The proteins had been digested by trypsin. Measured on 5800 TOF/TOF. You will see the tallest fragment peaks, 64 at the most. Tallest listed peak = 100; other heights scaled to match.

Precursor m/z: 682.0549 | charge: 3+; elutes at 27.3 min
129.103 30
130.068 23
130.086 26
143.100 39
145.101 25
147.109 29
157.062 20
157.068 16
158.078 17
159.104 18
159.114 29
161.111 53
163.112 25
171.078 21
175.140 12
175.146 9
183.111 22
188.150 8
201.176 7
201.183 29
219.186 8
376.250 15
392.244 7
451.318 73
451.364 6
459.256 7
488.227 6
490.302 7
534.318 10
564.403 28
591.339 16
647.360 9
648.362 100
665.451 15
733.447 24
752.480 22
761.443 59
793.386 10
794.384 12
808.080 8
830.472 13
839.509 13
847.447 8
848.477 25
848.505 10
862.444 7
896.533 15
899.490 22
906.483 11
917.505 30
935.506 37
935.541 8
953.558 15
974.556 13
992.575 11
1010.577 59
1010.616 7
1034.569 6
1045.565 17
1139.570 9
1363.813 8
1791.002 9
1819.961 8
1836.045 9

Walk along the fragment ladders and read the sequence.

The 3+ precursor at m/z 682.0549 corresponds to a neutral mass of 2043.143 Da.

The y series is read from the C-terminus and starts from water plus a proton (19.018):
y1 451.318: +432.300 = K(+304.21)
y2 564.403: +113.085 = L/I
y3 665.451: +101.048 = T
y4 752.480: +87.029 = S
y5 839.509: +87.029 = S
y6 896.533: +57.024 = G
y7 953.558: +57.025 = G
y8 1010.577: +57.019 = G
What remains between the final y ion and the whole peptide (MH+)? 1033.57 = an unassigned stretch

b-ion series, N-terminus onward, starting at 1.007 (a proton):
b1 376.250: +375.243 = A with the terminal +304.21
b3 534.318: +158.068 = a gap consistent with A + S, or G + T
b4 591.339: +57.021 = G
b5 648.362: +57.023 = G
b6 761.443: +113.081 = L/I
b7 848.477: +87.034 = S
b8 935.506: +87.029 = S
b9 1034.569: +99.063 = V

Putting the steps together: [iTRAQ8plex]-A(158.068 Da)GGLSSVGGGSSTLK[iTRAQ8plex]. This is not a full sequence. L = Leu or Ile.

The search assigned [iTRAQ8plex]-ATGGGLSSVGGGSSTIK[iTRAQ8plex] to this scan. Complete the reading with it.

158.068 Da is TG, whose residues add up to 158.069.
The peptide's calculated mass is 2043.142 Da.

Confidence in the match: 99%
Identified fragments: 648.362 is b5, 451.318 is y1, 1010.577 is y8, 761.443 is b6, 935.506 is b8, 917.505 is b8-H2O, 564.403 is y2, 848.477 is b7, 733.447 is a6, 752.480 is y4, 591.339 is b4, 896.533 is y6, 953.558 is y7, 376.250 is b1, 665.451 is y3, 839.509 is y5, 830.472 is b7-H2O, 992.575 is y8-H2O, 534.318 is b3, 935.541 is y7-H2O, 1034.569 is b9